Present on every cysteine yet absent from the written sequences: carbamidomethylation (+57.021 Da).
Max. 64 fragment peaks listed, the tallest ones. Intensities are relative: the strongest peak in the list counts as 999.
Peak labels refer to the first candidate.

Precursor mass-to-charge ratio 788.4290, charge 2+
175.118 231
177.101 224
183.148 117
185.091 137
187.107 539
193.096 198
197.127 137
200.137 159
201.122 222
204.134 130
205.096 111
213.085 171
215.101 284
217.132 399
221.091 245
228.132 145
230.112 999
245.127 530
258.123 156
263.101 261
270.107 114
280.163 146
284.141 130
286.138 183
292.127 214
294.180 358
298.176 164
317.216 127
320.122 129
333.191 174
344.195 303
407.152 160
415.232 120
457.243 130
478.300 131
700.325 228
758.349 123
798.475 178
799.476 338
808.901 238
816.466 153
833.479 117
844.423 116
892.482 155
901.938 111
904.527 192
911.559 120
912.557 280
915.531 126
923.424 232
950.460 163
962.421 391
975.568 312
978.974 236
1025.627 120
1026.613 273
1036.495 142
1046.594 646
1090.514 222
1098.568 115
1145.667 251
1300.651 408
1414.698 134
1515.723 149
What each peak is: {"y4": 478.300, "y7 +QNL": 833.479, "y8 +A": 904.527, "y9 +A": 975.568, "y10 +A": 1046.594, "y11 +V": 1145.667, "b11": 1098.568, "y7-NH3": 816.466}
Match: GEPFVAAAQNLAFLK
Confidence: fairly high, 90%
Also possible: none
Modifications: none
Formula: C74H114N18O20
Calculated mass: 1574.8457 Da
Mass error: -1.4 ppm
Protein match: CRC domain-containing protein (PHATRDRAFT_42794, B7FPK1)
Protein positions: 396-410
Taxon: Phaeodactylum tricornutum
Precursor neutral mass: 1574.843 Da
Residues whose order the peaks leave open: G1-F4, Q9-L11, A12-K15
Looks chimeric with: SGFDGPWTTNPLKFDNEYFK/3 at m/z 788.37, with b3 292.127, y2 294.180, y3 457.243, y5 700.325, y7 962.421, y8 1090.514, y10 1300.651, y11 1414.698

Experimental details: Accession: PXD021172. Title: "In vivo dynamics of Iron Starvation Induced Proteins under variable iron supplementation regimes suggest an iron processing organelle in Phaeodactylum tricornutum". The sample was obtained from Phaeodactylum tricornutum. Sample conditions: material: cells. Peptides were produced with trypsin as the protease. Measured on Q Exactive Plus.